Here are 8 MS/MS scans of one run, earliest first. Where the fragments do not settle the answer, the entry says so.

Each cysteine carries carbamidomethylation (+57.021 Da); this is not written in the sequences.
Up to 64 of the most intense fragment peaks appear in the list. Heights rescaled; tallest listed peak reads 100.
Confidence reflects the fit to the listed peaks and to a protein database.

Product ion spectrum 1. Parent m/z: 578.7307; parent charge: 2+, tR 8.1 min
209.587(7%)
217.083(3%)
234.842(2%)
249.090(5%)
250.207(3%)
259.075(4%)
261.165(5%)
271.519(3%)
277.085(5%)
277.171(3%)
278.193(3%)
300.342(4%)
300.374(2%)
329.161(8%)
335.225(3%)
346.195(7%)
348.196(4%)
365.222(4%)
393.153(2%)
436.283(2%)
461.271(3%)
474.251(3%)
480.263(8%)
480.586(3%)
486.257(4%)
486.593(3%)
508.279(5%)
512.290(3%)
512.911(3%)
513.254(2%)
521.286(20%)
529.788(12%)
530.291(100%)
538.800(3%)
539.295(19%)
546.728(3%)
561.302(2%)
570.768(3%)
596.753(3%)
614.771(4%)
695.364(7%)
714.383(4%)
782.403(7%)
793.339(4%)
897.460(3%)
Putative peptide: M(ox)ESSFGS(ph)PSK(+4)
Estimated confidence: 0.50
Runners-up: M(ox)ESS(ph)FGSPSK(+4), 0.05
Identified fragments, assuming the first: 695.364 [y7-H3PO4+] | 782.403 [y8-H3PO4+] | 249.090 [a2+] | 277.085 [b2+] | 259.075 [b2-H2O+] | 793.339 [y7+] | 461.271 [y5-H3PO4+] | 335.225 [y3+] | 546.728 [precursor-CH4SO++]

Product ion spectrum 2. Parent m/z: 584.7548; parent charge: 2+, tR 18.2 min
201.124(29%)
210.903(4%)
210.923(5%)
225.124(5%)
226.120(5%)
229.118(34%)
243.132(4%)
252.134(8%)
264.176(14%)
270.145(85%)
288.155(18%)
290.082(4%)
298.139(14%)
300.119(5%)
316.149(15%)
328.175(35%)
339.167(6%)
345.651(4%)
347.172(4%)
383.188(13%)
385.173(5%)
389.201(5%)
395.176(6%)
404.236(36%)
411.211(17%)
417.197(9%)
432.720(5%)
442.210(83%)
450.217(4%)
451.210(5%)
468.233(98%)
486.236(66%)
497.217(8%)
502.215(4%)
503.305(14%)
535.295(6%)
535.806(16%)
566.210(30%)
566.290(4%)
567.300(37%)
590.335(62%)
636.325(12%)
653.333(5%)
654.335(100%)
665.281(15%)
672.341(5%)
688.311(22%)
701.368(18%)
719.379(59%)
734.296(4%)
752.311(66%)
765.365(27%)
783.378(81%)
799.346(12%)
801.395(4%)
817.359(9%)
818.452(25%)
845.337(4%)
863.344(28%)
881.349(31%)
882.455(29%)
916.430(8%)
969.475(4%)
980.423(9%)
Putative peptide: TSVESVGT(ph)M(ox)R(+6)
Estimated confidence: 0.99
Runners-up: none found
Precursor error: +1.0 ppm
Bond coverage: 6 of 9
Protein match: Serine/threonine-protein kinase 3 (STK3, Q13188)
Identified fragments: 654.335 [y6-H3PO4+] | 468.233 [y4-H3PO4+] | 270.145 [b3-H2O+] | 783.378 [y7-H3PO4+] | 752.311 [y6+] | 567.300 [y5-H3PO4+] | 328.175 [y2+] | 229.118 [internal VE] | 881.349 [y7+] | 566.210 [y4+] | 201.124 [internal VE-CO] | 863.344 [y7-H2O+] | 688.311 [y6-CH4SO+] | 288.155 [b3+] | 411.211 [y3-H3PO4+] | 665.281 [y5+] | 316.149 [internal SVE] | 298.139 [internal SVE-H2O] | 264.176 [y2-CH4SO+] | 817.359 [y7-CH4SO+] | 417.197 [b4+] | 980.423 [y8+] | 389.201 [a4+] | 969.475 [y9-H3PO4+] | 734.296 [y6-H2O+] | 502.215 [y4-CH4SO+]

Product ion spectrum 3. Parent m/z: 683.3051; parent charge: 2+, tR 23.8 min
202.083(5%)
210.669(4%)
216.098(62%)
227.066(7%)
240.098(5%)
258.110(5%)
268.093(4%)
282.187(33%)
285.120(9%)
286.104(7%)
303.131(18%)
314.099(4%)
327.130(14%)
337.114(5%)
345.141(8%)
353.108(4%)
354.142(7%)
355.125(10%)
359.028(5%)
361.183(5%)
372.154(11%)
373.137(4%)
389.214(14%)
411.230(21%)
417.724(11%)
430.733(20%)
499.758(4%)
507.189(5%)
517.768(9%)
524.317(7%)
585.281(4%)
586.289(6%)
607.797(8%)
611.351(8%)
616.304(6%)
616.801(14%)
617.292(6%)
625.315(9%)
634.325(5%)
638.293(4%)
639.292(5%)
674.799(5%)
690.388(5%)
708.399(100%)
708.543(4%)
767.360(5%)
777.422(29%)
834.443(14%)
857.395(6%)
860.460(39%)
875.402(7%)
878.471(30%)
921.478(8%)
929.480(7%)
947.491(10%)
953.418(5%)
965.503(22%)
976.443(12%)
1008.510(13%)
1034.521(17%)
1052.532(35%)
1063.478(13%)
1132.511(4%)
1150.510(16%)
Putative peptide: TNSSTS(ph)PSLETR(+6)
Estimated confidence: 0.99
Runners-up: none found
Precursor error: +2.9 ppm
Bond coverage: 9 of 11
Protein match: Adenomatous polyposis coli protein 2 (APC2, O95996)
Identified fragments: 708.399 [y6+] | 216.098 [b2+] | 1052.532 [y10-H3PO4+] | 282.187 [y2+] | 878.471 [y8-H3PO4+] | 777.422 [y7-H3PO4+] | 965.503 [y9-H3PO4+] | 411.230 [y3+] | 303.131 [b3+] | 1150.510 [y10+] | 389.214 [y7-H3PO4++] | 1063.478 [y9+] | 976.443 [y8+] | 372.154 [b4-H2O+] | 285.120 [b3-H2O+] | 611.351 [y5+] | 875.402 [y7+] | 524.317 [y4+] | 286.104 [b3-NH3+] | 857.395 [b9-H3PO4+] | 690.388 [y6-H2O+] | 202.083 [internal NS] | 373.137 [b4-NH3+]

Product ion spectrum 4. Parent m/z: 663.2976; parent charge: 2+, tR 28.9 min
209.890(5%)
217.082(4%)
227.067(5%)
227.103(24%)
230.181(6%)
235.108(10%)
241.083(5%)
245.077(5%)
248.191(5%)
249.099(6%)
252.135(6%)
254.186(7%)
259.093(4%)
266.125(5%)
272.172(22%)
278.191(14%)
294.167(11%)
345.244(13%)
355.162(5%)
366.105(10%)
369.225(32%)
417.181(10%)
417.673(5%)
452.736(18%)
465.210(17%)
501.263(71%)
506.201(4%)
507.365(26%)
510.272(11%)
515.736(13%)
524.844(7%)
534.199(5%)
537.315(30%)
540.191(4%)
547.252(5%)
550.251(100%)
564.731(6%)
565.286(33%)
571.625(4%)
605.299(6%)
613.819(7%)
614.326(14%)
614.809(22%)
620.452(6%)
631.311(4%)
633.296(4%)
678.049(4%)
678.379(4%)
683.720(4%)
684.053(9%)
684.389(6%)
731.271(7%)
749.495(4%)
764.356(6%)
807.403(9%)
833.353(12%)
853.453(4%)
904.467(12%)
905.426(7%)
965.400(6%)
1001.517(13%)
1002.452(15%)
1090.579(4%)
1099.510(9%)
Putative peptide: PEPPGSGS(ph)PAPPR
Estimated confidence: 0.75
Runners-up: PEPPGS(ph)GSPAPPR, 0.20
Protein match: G patch domain-containing protein 8 (GPATCH8, Q9UKJ3)
Identified fragments, assuming the first: 550.251 [y11++] | 501.263 [y11-H3PO4++] | 369.225 [y3+] | 537.315 [y5+] | 227.103 [b2+] | 272.172 [y2+] | 452.736 [y10-H3PO4++] | 1002.452 [y10+] | 1001.517 [y11-H3PO4+] | 904.467 [y10-H3PO4+] | 252.135 [internal PPG] | 547.252 [b6-H2O+]

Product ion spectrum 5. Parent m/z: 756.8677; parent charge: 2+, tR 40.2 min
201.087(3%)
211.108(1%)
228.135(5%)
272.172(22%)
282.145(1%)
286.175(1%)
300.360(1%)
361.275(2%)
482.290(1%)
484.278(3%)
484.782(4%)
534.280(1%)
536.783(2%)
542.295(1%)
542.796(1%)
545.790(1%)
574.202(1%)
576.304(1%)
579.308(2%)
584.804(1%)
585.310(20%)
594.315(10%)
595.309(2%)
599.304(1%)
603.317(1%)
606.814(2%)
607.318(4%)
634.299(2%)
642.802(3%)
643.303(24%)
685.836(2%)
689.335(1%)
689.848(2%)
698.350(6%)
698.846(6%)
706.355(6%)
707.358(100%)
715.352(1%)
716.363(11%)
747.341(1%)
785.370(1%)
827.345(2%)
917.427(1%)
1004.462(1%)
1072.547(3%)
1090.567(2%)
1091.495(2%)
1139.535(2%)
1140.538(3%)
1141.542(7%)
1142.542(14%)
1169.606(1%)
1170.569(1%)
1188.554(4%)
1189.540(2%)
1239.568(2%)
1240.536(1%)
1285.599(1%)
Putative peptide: INPPSSGGTSSS(ph)PIK(+4)
Estimated confidence: 0.55
Runners-up: INPPSSGGTSS(ph)SPIK(+4), 0.15; INPPSSGGTS(ph)SSPIK(+4), 0.15; INPPSSGGT(ph)SSSPIK(+4), 0.05
Protein match: POU domain, class 2, transcription factor 1 (POU2F1, P14859)
Identified fragments, assuming the first: 643.303 [y13++] | 594.315 [y13-H3PO4++] | 228.135 [b2+] | 1188.554 [y12+] | 361.275 [y3+] | 1091.495 [y11+] | 634.299 [y13-H2O++] | 1090.567 [y12-H3PO4+] | 1004.462 [y10+] | 1285.599 [y13+] | 785.370 [y7-H2O+] | 917.427 [y9+] | 545.790 [y12-H3PO4++] | 211.108 [b2-NH3+]

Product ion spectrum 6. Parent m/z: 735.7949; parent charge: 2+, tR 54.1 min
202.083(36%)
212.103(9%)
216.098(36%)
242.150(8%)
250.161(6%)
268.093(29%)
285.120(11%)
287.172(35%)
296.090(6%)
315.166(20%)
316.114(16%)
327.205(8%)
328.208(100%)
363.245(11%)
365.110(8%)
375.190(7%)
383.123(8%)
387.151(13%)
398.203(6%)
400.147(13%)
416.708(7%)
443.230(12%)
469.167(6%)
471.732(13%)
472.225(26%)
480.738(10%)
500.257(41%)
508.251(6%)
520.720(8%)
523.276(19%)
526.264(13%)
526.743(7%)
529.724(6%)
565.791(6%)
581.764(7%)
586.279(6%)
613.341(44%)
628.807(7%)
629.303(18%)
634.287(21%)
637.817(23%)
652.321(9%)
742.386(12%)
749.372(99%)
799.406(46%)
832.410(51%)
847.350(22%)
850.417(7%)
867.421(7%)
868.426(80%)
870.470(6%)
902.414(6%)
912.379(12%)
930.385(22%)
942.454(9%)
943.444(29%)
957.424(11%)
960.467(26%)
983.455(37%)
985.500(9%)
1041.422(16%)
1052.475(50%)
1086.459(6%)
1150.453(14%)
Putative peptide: SGGLQT(ph)PECLS(ph)R(+6)
Estimated confidence: 0.99
Runners-up: none found
Precursor error: +2.3 ppm
Bond coverage: 4 of 11
Protein match: Forkhead box protein K1 (FOXK1, P85037)
Identified fragments: 749.372 [y6-H3PO4+] | 202.083 [b3+] | 287.172 [a4+] | 930.385 [y7-H3PO4+] | 847.350 [y6+] | 315.166 [b4+] | 523.276 [y4-H3PO4+] | 526.264 [b6-H3PO4+] | 443.230 [b5+] | 912.379 [b9-H3PO4+] | 363.245 [y3-H3PO4+] | 652.321 [y5-H3PO4+] | 375.190 [y6-H3PO4++] | 250.161 [y2-H3PO4+] | 529.724 [y8-H3PO4++]

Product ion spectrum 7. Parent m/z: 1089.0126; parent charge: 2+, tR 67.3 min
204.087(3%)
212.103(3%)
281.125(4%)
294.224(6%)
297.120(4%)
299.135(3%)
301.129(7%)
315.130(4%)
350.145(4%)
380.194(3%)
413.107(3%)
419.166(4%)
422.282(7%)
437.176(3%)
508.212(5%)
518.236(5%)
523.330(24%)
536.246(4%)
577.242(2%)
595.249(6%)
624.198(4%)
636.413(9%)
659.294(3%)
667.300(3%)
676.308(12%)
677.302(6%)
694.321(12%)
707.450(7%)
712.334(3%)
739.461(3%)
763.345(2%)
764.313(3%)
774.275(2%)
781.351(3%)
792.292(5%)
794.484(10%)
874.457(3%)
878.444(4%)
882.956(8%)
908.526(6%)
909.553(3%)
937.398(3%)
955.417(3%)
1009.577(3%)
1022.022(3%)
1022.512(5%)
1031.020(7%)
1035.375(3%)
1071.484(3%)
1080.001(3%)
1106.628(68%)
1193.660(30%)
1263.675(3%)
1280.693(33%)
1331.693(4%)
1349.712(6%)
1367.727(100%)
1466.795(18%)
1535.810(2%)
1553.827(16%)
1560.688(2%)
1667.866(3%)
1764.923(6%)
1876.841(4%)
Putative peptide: TGSS(ph)PNSVSSSPTNSAITQLR(+6)
Estimated confidence: 0.70
Runners-up: TGS(ph)SPNSVSSSPTNSAITQLR(+6), 0.20; T(ph)GSSPNSVSSSPTNSAITQLR(+6), 0.05
Protein match: Zinc finger E-box-binding homeobox 2 (ZEB2, O60315)
Identified fragments, assuming the first: 1367.727 [y13+] | 1106.628 [y10+] | 1280.693 [y12+] | 1193.660 [y11+] | 523.330 [y4+] | 1466.795 [y14+] | 1553.827 [y15+] | 794.484 [y7+] | 636.413 [y5+] | 882.956 [y17++] | 422.282 [y3+] | 707.450 [y6+] | 294.224 [y2+] | 1764.923 [y17+] | 1349.712 [y13-H2O+] | 908.526 [y8+] | 792.292 [b8-H2O+] | 624.198 [b6+] | 281.125 [internal PNS-H2O] | 315.130 [b4-H3PO4+] | 1667.866 [y16+] | 874.457 [y17-NH3++] | 212.103 [internal PN] | 1080.001 [precursor-H2O++] | 413.107 [b4+] | 712.334 [b8-H3PO4+] | 299.135 [internal PNS] | 1009.577 [y9+] | 1263.675 [y12-NH3+] | 1535.810 [y15-H2O+]

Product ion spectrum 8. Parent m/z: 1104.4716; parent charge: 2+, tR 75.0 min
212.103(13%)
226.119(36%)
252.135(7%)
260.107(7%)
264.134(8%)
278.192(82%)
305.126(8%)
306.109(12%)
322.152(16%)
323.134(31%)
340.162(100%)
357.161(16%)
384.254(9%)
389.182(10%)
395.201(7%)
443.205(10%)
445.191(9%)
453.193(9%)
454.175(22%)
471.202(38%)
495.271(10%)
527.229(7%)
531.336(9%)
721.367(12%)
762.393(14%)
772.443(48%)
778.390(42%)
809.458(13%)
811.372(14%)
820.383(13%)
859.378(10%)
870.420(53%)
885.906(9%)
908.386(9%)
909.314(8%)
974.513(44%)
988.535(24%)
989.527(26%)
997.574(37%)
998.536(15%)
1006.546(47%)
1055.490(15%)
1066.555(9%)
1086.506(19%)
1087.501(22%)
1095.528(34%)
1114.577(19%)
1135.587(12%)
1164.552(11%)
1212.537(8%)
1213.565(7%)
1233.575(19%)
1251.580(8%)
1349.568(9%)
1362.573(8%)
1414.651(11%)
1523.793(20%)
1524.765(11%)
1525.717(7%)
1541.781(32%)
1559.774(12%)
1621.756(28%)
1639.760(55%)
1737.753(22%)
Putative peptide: NPQMPQYSS(ph)PQPGSALS(ph)PR(+6)
Estimated confidence: 0.85
Runners-up: NPQMPQYS(ph)SPQPGSALS(ph)PR(+6), 0.10
Precursor error: +3.2 ppm
Bond coverage: 8 of 18
Protein match: AT-rich interactive domain-containing protein 1A (ARID1A, O14497)
Identified fragments, assuming the first: 340.162 [b3+] | 278.192 [y2+] | 1639.760 [y15-H3PO4+] | 870.420 [y8+] | 772.443 [y8-H3PO4+] | 471.202 [b4+] | 226.119 [internal PQ] | 1095.528 [y10+] | 323.134 [b3-NH3+] | 454.175 [b4-NH3+] | 357.161 [internal PQM] | 322.152 [b3-H2O+] | 1055.490 [precursor-H3PO4++] | 212.103 [b2+] | 820.383 [y15-H3PO4++] | 1164.552 [y11-H3PO4+] | 1414.651 [y13-H3PO4+] | 859.378 [b7+] | 443.205 [a4+] | 389.182 [internal PQY] | 1349.568 [y12+] | 453.193 [b4-H2O+] | 531.336 [y5-H3PO4+] | 885.906 [y16-H3PO4++] | 445.191 [y3+] | 1251.580 [y12-H3PO4+] | 260.107 [internal QM]

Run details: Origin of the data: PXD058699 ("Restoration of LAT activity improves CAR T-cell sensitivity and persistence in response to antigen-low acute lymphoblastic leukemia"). Sample organism: Homo sapiens. SDS/TCEP lysis, SP3 digestion with Lys-C/trypsin, TiO2 then Fe-NTA phosphopeptide enrichment, high-pH C18 fractionation into 12 concatenated fractions; SILAC (light/medium/heavy) analysed on Q Exactive HF-X. The peptides result from digestion with trypsin. Tandem mass spectra were obtained on Q Exactive HF-X by means of HCD fragmentation.